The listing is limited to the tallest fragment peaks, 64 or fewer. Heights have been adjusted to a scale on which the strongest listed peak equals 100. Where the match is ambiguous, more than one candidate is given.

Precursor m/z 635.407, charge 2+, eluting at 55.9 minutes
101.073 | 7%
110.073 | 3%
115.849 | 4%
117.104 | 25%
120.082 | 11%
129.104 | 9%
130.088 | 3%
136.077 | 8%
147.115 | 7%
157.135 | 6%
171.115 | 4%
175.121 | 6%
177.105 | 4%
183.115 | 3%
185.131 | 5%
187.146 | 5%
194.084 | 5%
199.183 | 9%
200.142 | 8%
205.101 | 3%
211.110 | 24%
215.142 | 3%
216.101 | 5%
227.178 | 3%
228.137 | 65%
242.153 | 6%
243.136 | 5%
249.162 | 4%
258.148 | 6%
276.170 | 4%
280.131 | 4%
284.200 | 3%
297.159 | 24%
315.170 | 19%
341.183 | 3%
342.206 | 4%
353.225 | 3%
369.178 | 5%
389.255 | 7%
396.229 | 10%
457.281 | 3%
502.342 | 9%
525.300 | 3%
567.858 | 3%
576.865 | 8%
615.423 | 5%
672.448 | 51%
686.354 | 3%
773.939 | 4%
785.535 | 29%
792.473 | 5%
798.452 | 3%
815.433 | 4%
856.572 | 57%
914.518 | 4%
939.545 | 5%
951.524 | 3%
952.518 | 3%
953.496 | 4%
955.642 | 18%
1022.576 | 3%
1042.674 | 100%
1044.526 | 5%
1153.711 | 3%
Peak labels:
  175.121 y1 +R
  276.170 y2 +T
  389.255 y3 +I
  502.342 y4 +I
  615.423 y5 +L
  672.448 y6 +G
  785.535 y7 +L
  856.572 y8 +A
  955.642 y9 +V
  1042.674 y10 +S
  228.137 b2 +VQ
  315.170 b3 +S
  1153.711 y11-17
  576.865 y11-18^2+
  211.110 b2-17
  297.159 b3-18
  396.229 b4-18
  200.142 a2
  157.135 AL-28 internal
  171.115 VA internal
  185.131 AL internal
  187.146 IT-28 internal
  199.183 LI-28 internal
  215.142 IT internal
  216.101 QS internal
  227.178 LI internal
  242.153 ALG internal
  258.148 SVA internal
  284.200 VAL internal
  101.073 immonium Q
Possible sequences: {"VQSVALGLIITR": "very high"}
Mods: none
Intensity explained: 75%
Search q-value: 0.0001
Protein match: DNA topoisomerase 1 (topA, A0AB35G0T6)
Location: 190-201

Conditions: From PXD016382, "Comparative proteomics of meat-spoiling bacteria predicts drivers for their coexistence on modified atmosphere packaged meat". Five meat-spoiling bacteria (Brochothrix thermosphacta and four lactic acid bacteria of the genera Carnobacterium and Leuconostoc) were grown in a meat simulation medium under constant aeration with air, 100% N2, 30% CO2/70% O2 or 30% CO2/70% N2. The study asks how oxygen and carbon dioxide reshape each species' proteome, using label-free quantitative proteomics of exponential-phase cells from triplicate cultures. Conditions of this sample: material: bacterial cells; medium: meat simulation medium; time: exponential growth phase. Digested with trypsin. Instrument: Q Exactive HF-X, HCD.